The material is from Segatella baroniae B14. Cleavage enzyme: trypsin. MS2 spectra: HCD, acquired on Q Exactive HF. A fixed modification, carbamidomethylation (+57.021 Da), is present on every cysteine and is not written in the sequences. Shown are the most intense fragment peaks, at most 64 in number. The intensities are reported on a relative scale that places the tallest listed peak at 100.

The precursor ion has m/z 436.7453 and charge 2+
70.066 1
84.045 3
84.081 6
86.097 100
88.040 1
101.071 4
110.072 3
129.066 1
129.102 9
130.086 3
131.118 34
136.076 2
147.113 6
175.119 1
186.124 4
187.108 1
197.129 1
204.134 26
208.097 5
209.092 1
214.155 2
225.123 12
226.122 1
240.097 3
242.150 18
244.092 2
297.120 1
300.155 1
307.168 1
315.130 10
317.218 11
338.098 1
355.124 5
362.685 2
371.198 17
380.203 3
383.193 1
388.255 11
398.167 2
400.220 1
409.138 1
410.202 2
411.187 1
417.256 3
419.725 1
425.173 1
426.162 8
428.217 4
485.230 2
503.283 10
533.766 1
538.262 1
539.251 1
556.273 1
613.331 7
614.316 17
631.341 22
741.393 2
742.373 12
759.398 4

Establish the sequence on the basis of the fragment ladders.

The precursor's neutral mass is 871.476 Da, given m/z 436.7453 and charge 2+.

Stepping through the y ions from the C-terminus, beginning from water plus a proton (19.018):
y1 147.113: +128.095 = K
y2 204.134: +57.021 = G
y3 317.218: +113.084 = L/I
y4 388.255: +71.037 = A
y5 503.283: +115.028 = D
y6 631.341: +128.058 = Q
y7 759.398: +128.057 = Q
MH+ - last y ion: 113.09 = L/I

b ions: N-terminus first, starting mass one proton (1.007):
b2 242.150: +241.143 = maybe L/I + Q; order not shown
b4 485.230: +243.080 = maybe D + Q, or E + N; order not shown
b5 556.273: +71.043 = A
Between the last b ion and the whole peptide (MH+ - H2O): 298.20 = an open gap

Record: peptide LQQDALGK, matched; mass 871.476 Da, calculated. The ladders do not distinguish L from I.

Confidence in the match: confident
Fragment annotation: 86.097 = Imm-L/I | 204.134 = y2 | 631.341 = y6 | 242.150 = b2 | 614.316 = y6-NH3 | 371.198 = y7-H2O^2 | 742.373 = y7-NH3 | 225.123 = b2-NH3 | 388.255 = y4 | 317.218 = y3 | 503.283 = y5 | 315.130 = int QDA | 129.102 = y1-H2O | 613.331 = y6-H2O | 84.081 = Imm-K-NH3 | 147.113 = y1 | 759.398 = y7 | 186.124 = y2-H2O | 101.071 = Imm-Q | 428.217 = int QDAL | 380.203 = y7^2 | 84.045 = Imm-Q-NH3 | 130.086 = y1-NH3 | 244.092 = int QD | 214.155 = a2 | 485.230 = b4 | 741.393 = y7-H2O | 538.262 = b5-H2O | 539.251 = b5-NH3 | 556.273 = b5 | 307.168 = y6-H2O^2 | 187.108 = y2-NH3 | 88.040 = Imm-D | 300.155 = int DAL